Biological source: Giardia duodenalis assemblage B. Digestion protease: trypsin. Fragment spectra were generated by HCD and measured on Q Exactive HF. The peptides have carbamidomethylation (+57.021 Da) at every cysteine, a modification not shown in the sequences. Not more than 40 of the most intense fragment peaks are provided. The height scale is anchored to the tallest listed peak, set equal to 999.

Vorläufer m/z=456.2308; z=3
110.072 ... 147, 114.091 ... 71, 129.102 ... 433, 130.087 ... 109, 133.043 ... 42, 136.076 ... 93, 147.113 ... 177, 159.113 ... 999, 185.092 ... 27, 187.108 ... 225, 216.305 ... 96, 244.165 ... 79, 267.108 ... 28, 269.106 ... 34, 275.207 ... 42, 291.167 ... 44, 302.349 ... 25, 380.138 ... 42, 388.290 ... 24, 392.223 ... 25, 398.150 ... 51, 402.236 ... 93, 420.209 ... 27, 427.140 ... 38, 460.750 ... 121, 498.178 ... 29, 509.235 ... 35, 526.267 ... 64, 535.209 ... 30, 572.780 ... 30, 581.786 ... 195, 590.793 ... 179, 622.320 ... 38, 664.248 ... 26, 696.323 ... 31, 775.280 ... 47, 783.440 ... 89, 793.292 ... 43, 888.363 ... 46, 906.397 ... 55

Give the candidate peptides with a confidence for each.
* SVEMHHEELKK | confident, 99%

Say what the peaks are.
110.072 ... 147 imm H, 114.091 ... 71 none, 129.102 ... 433 y(1)-H2O, 130.087 ... 109 y(1)-NH3, 133.043 ... 42 none, 136.076 ... 93 none, 147.113 ... 177 y(1), 159.113 ... 999 a(2), 185.092 ... 27 none, 187.108 ... 225 b(2), 216.305 ... 96 none, 244.165 ... 79 none, 267.108 ... 28 none, 269.106 ... 34 int. MH, 275.207 ... 42 y(2), 291.167 ... 44 none, 302.349 ... 25 none, 380.138 ... 42 int. EMH-H2O, 388.290 ... 24 y(3), 392.223 ... 25 y(6)²⁺, 398.150 ... 51 int. EMH, 402.236 ... 93 none, 420.209 ... 27 none, 427.140 ... 38 none, 460.750 ... 121 y(7)²⁺, 498.178 ... 29 none, 509.235 ... 35 int. HEEL, 526.267 ... 64 y(8)²⁺, 535.209 ... 30 int. EMHH, 572.780 ... 30 none, 581.786 ... 195 y(9)-H2O²⁺, 590.793 ... 179 y(9)²⁺, 622.320 ... 38 none, 664.248 ... 26 none, 696.323 ... 31 none, 775.280 ... 47 none, 783.440 ... 89 y(6), 793.292 ... 43 none, 888.363 ... 46 none, 906.397 ... 55 none
Probable second peptide in the scan: HECASCGYPSAK (3+, m/z 456.19): b(2) 267.108, y(4) 402.236, b(3) 427.140, b(4) 498.178, y(6) 622.320